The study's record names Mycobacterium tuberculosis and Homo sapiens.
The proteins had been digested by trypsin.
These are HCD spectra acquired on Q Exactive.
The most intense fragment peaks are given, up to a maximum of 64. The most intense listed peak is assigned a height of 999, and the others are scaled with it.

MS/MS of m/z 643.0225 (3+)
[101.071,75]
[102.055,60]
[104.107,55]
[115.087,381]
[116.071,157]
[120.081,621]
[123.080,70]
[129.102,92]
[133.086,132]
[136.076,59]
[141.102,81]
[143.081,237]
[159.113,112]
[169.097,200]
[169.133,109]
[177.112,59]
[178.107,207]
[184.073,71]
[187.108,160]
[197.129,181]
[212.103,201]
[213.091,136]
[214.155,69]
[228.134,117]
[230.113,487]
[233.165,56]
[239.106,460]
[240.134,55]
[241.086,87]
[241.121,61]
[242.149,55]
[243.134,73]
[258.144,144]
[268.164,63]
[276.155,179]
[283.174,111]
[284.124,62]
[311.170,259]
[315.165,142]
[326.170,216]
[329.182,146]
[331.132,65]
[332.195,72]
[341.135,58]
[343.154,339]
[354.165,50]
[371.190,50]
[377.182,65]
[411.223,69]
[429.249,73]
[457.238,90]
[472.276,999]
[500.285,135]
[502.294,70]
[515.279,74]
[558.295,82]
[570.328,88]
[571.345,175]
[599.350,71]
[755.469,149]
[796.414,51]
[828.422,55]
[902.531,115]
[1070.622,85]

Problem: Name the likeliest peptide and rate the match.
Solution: {"[Carbamyl]-VSVQLEASPAFLAVPVEK": 0.90}

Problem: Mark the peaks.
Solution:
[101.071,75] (imm. Q)
[102.055,60] (imm. E)
[104.107,55] (none)
[115.087,381] (a1)
[116.071,157] (none)
[120.081,621] (imm. F)
[123.080,70] (none)
[129.102,92] (y1-H2O)
[133.086,132] (none)
[136.076,59] (none)
[141.102,81] (internal PA-CO)
[143.081,237] (b1)
[159.113,112] (internal SV-CO)
[169.097,200] (internal PA)
[169.133,109] (internal VP-CO)
[177.112,59] (none)
[178.107,207] (none)
[184.073,71] (none)
[187.108,160] (internal SV)
[197.129,181] (internal VP)
[212.103,201] (b2-H2O)
[213.091,136] (none)
[214.155,69] (internal QL-CO)
[228.134,117] (internal VQ)
[230.113,487] (b2)
[233.165,56] (none)
[239.106,460] (none)
[240.134,55] (none)
[241.086,87] (none)
[241.121,61] (none)
[242.149,55] (internal QL)
[243.134,73] (internal LE)
[258.144,144] (y2-H2O)
[268.164,63] (internal AVP)
[276.155,179] (y2)
[283.174,111] (none)
[284.124,62] (none)
[311.170,259] (b3-H2O)
[315.165,142] (internal SVQ)
[326.170,216] (internal PVE)
[329.182,146] (b3)
[331.132,65] (none)
[332.195,72] (internal AFL)
[341.135,58] (none)
[343.154,339] (none)
[354.165,50] (none)
[371.190,50] (internal QLE)
[377.182,65] (none)
[411.223,69] (none)
[429.249,73] (internal PAFL)
[457.238,90] (b4)
[472.276,999] (y4)
[500.285,135] (internal PAFLA)
[502.294,70] (none)
[515.279,74] (none)
[558.295,82] (none)
[570.328,88] (b5)
[571.345,175] (y5)
[599.350,71] (internal PAFLAV)
[755.469,149] (y7)
[796.414,51] (none)
[828.422,55] (none)
[902.531,115] (y8)
[1070.622,85] (y10)

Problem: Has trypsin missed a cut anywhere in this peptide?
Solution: It has none.

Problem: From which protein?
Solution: Alpha-2-macroglobulin (A2M, P01023, Homo sapiens), residues 824 to 841.